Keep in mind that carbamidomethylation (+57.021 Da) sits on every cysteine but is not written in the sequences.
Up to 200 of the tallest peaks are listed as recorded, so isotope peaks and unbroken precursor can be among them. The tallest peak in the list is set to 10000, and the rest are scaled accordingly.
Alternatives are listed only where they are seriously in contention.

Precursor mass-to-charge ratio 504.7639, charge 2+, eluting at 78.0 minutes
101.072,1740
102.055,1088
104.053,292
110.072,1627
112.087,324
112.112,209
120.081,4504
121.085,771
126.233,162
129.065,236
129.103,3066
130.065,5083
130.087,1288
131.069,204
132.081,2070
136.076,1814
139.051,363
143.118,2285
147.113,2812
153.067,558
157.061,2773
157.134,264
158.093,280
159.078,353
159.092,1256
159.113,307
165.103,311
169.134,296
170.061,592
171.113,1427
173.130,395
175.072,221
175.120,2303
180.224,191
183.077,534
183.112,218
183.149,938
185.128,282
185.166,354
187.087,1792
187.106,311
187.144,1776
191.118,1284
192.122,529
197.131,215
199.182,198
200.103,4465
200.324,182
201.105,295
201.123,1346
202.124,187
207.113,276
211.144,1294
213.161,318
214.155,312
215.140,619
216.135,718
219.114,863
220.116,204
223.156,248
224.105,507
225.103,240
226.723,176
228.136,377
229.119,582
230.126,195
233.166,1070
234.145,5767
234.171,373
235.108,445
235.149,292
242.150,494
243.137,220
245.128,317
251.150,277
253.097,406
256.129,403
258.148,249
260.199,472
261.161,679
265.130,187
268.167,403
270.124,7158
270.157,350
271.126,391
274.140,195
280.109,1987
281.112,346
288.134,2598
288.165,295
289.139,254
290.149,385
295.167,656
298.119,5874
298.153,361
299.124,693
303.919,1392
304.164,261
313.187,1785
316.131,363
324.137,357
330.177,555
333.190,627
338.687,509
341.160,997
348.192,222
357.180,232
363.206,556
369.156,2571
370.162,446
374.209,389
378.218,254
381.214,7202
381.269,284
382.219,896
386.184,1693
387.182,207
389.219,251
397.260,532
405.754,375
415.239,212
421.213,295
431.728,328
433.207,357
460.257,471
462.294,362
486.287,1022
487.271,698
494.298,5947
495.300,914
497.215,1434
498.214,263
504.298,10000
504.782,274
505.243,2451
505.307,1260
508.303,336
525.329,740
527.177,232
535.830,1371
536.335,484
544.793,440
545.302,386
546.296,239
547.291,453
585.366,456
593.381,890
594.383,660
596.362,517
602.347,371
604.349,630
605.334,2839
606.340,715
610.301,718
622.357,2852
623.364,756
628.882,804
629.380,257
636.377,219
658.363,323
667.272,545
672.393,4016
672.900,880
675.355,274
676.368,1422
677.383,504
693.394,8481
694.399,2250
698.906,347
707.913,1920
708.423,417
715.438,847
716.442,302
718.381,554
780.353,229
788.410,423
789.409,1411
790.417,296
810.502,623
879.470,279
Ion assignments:
y1 +K	147.11
y2 +S	234.15
y3 +F	381.21
y4 +I	494.30
y5 +Q	622.36
y6 +A	693.39
y7 +W	879.47
b2 +EW	316.13
y1-H2O	129.10
y1-NH3	130.09
y2-H2O	216.14
y3-H2O	363.21
y5-H2O	604.35
y5-NH3	605.33
y6-NH3	676.37
y6-NH3++	338.69
y7-NH3++	431.73
b2-H2O	298.12
b3-H2O	369.16
b4-H2O	497.22
b5-H2O	610.30
a1	102.06
a2	288.13
int(AQ)	200.10
int(FS-CO)	207.11
int(QI-CO)	214.16
int(FS)	235.11
int(QI)	242.15
int(AQI)	313.19
int(IFS)	348.19
int(WAQ)	386.18
imm Q	101.07
imm F	120.08
imm W	159.09
imm F 13C	121.09
int(AQ) 13C	201.11
y2 13C	235.15
a2 13C	289.14
b2-H2O 13C	299.12
b3-H2O 13C	370.16
y3 13C	382.22
y4 13C	495.30
b4-H2O 13C	498.21
y5-NH3 13C	606.34
y5 13C	623.36
y6 13C	694.40
Best match: EWAQIFSK (confidence 99%)
PTMs: none; Calculated mass: 1007.5076 Da; Intensity explained: 45%; Bonds covered: 7 of 7; Taxon: Mus musculus; Precursor neutral mass: 1007.513 Da; Residues whose order the peaks leave open: none
Likely also present: LFQADNDLPVHLK/3 at m/z 503.94, with y2 260.20, b2 261.16, b3 389.22, y3 397.26, b4 460.26, y5 593.38

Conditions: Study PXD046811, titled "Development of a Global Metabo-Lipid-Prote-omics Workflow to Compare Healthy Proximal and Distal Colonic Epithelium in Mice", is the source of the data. The analysed material came from Mus musculus. Conditions of this sample: genotype: wild type; health: healthy. enzyme=trypsin. Spectra were acquired by HCD fragmentation; the instrument was Q Exactive HF-X.